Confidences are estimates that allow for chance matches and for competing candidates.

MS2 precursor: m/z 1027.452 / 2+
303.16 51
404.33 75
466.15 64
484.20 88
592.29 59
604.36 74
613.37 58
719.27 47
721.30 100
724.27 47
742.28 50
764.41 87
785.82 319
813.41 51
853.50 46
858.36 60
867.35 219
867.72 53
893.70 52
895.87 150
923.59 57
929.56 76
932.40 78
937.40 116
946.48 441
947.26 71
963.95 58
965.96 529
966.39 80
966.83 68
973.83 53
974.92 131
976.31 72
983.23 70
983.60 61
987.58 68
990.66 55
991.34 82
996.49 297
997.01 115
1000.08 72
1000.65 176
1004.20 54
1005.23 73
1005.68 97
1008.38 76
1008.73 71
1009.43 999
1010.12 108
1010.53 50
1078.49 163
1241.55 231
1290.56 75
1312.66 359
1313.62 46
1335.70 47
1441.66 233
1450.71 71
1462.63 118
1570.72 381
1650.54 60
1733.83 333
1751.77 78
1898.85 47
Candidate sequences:
  (+304.21)-VEAGC(+57.02)QEYAEEYGTGS (0.98)
PTMs: a TMTpro tag on the N-terminus and carbamidomethylation on C5; Elemental formula: C80[13C]7H129N19[15N]2O34S; Share of listed intensity explained: 30%; Protein's organism: Streptomyces formicae
Annotation:
y4-H2O	303.16
b1	404.33
y5-H2O	466.15
y5	484.20
b3	604.36
y6	613.37
y7-H2O	724.27
y7	742.28
y8	813.41
b6-NH3	932.40
y9	976.31
b7	1078.49
b8	1241.55
b9	1312.66
b9 M+1	1313.62
b10	1441.66
b11	1570.72
y15	1650.54
b12	1733.83

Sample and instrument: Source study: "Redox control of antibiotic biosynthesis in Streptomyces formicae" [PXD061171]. Source organism: Streptomyces formicae. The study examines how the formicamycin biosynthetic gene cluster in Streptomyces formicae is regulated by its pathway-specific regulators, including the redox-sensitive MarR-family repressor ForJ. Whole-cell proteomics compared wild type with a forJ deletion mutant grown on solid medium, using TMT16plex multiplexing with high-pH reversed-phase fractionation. Sample details: material: whole-cell biomass; medium: SFM agar; time: 5 days growth. The digestion used trypsin. The instrument was Orbitrap Eclipse, and the fragmentation method was CID. The fragment scans are low resolution (about ±0.5 m/z).